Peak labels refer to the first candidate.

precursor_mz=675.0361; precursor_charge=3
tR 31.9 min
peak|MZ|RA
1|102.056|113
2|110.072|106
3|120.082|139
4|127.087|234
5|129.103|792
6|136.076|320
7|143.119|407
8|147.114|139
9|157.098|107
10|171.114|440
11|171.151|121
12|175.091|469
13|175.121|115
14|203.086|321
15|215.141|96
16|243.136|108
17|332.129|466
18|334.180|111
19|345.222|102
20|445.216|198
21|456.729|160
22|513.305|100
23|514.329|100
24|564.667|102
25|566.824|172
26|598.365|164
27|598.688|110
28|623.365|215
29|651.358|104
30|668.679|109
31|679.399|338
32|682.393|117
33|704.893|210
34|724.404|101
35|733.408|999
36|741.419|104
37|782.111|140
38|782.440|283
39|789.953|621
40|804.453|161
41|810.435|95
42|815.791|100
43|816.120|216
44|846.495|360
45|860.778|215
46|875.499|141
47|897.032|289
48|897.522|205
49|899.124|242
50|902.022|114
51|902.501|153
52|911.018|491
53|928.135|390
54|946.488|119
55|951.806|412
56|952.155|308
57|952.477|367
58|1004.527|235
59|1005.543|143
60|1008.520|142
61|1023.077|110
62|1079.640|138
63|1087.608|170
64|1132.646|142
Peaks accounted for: 102.06 immonium E, 136.08 immonium Y, 143.12 internal IG-CO, 171.11 internal IG, 175.09 a2, 175.12 y1, 203.09 b2, 215.14 internal EL-CO, 243.14 internal EL, 332.13 b3, 334.18 internal IGY, 345.22 y3, 445.22 b4, 564.67 y15 3+, 566.82 y10 2+, 623.37 y11 2+, 651.36 y17 3+, 704.89 y12 2+, 724.40 y13-H2O 2+, 733.41 y13 2+, 789.95 y14 2+, 846.50 y15 2+, 875.50 y8, 902.02 y16-H2O 2+, 902.50 y16-NH3 2+, 911.02 y16 2+, 1004.53 y9, 1132.65 y10
Peptide matches:
1. AMELIGYLKEDSSKLVAR	0.99
Precursor mass error: +2.2 ppm | Bonds covered: 12 of 17 | Source protein: Adenylyl-sulfate reductase (DEACI_0465, A0A8S0XAH9) | Residues: 533-550 | Protein's organism: Acididesulfobacillus acetoxydans | Order not shown by the fragments: D11-L15, V16-A17

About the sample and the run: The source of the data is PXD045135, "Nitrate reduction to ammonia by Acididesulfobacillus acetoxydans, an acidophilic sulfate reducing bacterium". The biological material was derived from Acididesulfobacillus acetoxydans. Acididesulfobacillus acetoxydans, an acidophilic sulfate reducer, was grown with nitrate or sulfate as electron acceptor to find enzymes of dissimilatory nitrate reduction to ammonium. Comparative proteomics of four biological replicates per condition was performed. Sample details: strain: DSM 29876; material: cells; medium: anoxic basal medium with glycerol and yeast extract; time: mid-exponential phase; treatment: sulfate as electron acceptor (20 mM sulfate). The digestion used trypsin. The fragmentation method was HCD, and the measurements were made on Orbitrap Exploris 480.